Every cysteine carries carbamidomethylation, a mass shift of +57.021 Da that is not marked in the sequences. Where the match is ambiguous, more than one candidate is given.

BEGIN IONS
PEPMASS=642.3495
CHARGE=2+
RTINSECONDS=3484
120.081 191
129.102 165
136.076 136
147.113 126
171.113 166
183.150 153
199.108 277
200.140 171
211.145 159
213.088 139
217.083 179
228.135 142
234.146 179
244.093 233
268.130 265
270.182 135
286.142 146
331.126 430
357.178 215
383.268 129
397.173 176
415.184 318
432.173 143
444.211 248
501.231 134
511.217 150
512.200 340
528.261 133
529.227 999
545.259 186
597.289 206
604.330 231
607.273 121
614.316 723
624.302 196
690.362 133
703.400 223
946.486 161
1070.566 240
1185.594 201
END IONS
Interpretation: [Gln->pyro-Glu]-QLLDQVEQISK
Match probability: 0.90
Formula: C56H94N14O20
Measured neutral mass: 1282.684 Da
Stretches of unproven order: Q1-L3, D4-Q5, E7-I9
Fragment matches: y5 604.330, y6 703.400, y2 234.146, y1-H2O 129.102, y8 946.486, y1 147.113

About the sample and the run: The sample: organism: Colpophyllia natans; material: coral nubbin (tissue with skeleton). Proteins were digested with trypsin. Instrument for these spectra: Orbitrap Fusion Lumos.